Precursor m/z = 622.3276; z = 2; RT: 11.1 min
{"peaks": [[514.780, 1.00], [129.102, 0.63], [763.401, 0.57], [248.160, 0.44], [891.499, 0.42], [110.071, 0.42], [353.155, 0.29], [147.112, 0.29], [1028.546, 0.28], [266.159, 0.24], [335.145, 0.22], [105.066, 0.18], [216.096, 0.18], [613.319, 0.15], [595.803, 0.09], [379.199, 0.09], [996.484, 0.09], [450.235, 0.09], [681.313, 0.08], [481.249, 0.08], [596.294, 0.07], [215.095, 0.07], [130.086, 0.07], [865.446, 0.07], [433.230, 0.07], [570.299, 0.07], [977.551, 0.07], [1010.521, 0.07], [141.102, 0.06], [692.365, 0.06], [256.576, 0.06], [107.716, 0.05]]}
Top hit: SQHKAEIAMTK, probability 0.99
Modifications: none
Molecular formula: C52H90N16O17S
Calculated mass: 1242.6391 Da
Error: +1.3 ppm
Bond coverage: 8 of 10
Protein: Uncharacterized protein (100123392, A0A7M7G7D5)
Residues the ladder does not order: S1-Q2, E6-I7
Peak assignments: 514.780 y9^2+, 129.102 y1-18, 763.401 y7, 248.160 y2, 891.499 y8, 110.071 Imm-H, 353.155 b3, 147.112 y1, 1028.546 y9, 266.159 internal HK, 335.145 b3-18, 216.096 b2, 613.319 precursor-18^2+, 379.199 y3, 996.484 b9, 450.235 y4, 481.249 b4, 130.086 y1-17, 865.446 b8, 433.230 b8^2+, 570.299 y10-17^2+, 692.365 y6

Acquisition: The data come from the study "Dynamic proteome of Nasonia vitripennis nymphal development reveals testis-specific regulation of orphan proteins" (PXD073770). Species of origin: Nasonia vitripennis. Cleavage enzyme: trypsin. Measured on Q Exactive HF.